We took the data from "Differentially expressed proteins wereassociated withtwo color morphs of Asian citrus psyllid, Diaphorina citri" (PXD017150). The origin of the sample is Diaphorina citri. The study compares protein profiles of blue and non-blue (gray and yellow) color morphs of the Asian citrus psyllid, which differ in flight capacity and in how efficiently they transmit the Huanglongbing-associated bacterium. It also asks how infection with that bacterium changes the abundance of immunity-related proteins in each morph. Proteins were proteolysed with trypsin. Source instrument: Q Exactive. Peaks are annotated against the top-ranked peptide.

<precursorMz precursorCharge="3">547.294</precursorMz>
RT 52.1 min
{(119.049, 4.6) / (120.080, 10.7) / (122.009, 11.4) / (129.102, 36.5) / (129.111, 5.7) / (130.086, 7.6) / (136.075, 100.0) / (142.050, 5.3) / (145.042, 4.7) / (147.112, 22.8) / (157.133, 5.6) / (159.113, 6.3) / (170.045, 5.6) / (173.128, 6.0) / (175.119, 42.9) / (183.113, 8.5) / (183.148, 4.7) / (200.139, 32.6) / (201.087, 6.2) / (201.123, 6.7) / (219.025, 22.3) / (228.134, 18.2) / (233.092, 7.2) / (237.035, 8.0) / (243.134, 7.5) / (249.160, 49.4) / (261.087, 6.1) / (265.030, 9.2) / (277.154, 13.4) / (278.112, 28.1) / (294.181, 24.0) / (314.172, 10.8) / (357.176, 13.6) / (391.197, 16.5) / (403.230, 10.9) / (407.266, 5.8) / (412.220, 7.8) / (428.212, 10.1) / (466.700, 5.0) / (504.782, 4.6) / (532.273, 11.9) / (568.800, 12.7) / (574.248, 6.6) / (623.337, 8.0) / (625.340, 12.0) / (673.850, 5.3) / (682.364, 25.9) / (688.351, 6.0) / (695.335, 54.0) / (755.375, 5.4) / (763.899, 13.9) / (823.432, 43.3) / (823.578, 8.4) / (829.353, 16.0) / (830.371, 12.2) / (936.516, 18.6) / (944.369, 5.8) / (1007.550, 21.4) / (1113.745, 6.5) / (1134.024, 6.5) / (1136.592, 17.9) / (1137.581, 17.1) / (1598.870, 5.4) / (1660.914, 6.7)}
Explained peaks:
| m/z | ion |
|---|---|
| 175.119 | y1 |
| 403.230 | y3 |
| 532.273 | y4 |
| 695.335 | y5 |
| 823.432 | y6 |
| 412.220 | y6++ |
| 936.516 | y7 |
| 1007.550 | y8 |
| 1136.592 | y9 |
| 568.800 | y9++ |
| 625.340 | y10++ |
| 682.364 | y11++ |
| 763.899 | y12++ |
| 277.154 | b2 |
| 391.197 | b3 |
| 673.850 | y11-NH3++ |
| 755.375 | y12-NH3++ |
| 249.160 | a2 |
| 200.139 | internal NL-CO |
| 201.087 | internal EA |
| 228.134 | internal NL |
| 243.134 | internal LE |
| 278.112 | internal YN |
| 314.172 | internal LEA |
| 357.176 | internal NLE |
| 428.212 | internal NLEA |
| 136.075 | imm Y |
Putative peptide: IYNLEAIKYELDR (0.99)
Modified residues: none; Molecular formula: C75H118N18O23; Theoretical neutral mass: 1638.8617 Da; Explained intensity: 64%; Bond coverage: 11 of 12; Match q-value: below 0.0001; Species: Diaphorina citri